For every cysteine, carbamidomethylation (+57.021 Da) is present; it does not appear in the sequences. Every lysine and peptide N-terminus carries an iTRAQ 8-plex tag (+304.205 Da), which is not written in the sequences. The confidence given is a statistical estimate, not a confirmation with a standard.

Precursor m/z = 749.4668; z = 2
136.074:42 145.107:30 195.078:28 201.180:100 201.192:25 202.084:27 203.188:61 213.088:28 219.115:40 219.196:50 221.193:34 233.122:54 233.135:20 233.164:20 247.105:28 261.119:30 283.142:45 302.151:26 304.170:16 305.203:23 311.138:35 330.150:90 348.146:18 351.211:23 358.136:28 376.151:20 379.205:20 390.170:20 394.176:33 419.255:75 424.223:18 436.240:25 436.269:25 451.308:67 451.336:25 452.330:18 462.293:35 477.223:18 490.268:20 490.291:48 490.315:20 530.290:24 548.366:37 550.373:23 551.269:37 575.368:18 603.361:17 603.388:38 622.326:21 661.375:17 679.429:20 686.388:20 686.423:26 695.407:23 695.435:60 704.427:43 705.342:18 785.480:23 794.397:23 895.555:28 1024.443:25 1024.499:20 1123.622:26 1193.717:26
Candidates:
  NAITVPFK, 95%
Calculated mass: 1496.9176 Da
Precursor mass error: +1.0 ppm
Share of listed intensity explained: 18%
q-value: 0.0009
Measured neutral mass: 1496.919 Da
Residues the ladder does not order: P6-K8
Fragment assignments: b1 419.26, y3 695.44, b2 490.29, b4 704.43, b3 603.39, a2 462.29, y5 895.56, b4-H2O 686.42, b5-H2O 785.48

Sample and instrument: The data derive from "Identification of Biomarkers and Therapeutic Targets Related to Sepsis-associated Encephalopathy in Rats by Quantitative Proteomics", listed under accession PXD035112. Species sampled: Rattus norvegicus. The study looks for brain proteins altered in sepsis-associated encephalopathy in a rat model. Rats got cecal ligation and puncture (CLP) or sham surgery, whole brains were taken 24 h later, and pooled brain lysates from both groups were compared by isobaric-labelled quantitative proteomics. Recorded for this sample: strain: Sprague-Dawley; material: whole brain tissue; time: 24 h after surgery; mixed groups: cecal ligation and puncture sepsis and sham surgery. The digestion used trypsin. Mass spectrometer: TripleTOF 5600.